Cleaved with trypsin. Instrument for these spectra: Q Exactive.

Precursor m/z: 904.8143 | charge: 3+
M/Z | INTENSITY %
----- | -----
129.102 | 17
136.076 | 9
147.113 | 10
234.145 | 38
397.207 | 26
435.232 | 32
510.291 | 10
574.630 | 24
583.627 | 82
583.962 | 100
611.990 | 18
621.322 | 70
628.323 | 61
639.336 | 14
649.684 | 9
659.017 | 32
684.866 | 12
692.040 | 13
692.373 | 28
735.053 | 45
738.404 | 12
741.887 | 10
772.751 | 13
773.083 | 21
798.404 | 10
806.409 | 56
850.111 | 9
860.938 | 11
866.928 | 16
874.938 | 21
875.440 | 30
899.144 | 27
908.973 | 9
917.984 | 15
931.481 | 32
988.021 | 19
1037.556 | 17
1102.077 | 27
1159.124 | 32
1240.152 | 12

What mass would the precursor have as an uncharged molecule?
2711.421 Da = 3 × (m/z − 1.00728).

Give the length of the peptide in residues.
23 amino acid residues.

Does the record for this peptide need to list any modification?
No, none.

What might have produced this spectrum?
RKPERSDLSADINEHLIVELYSK
P(correct): 0.99

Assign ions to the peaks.
y1-H2O 129.10
imm Y 136.08
y1 147.11
y2 234.15
y3 397.21
b7++ 435.23
y4 510.29
y5-H2O 621.32
b11++ 628.32
y5 639.34
b12++ 684.87
y6 738.40
b13++ 741.89
b14++ 806.41
b15++ 874.94
b15++ 13C 875.44
precursor-NH3+++ 899.14
b16++ 931.48
b17++ 988.02
b18++ 1037.56
b19++ 1102.08
b21++ 1240.15

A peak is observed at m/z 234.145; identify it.
m/z 234.145 corresponds to y2, i.e. the last 2 residues (SK), charge 1+.

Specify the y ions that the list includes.
y1, y2, y3, y4, y5 and y6.

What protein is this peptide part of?
Small ribosomal subunit protein uS4 (rpsD, P0A7W0), residues 184 to 206.

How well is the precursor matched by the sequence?
That is an error of -1.2 ppm, since the calculated m/z is 904.8154.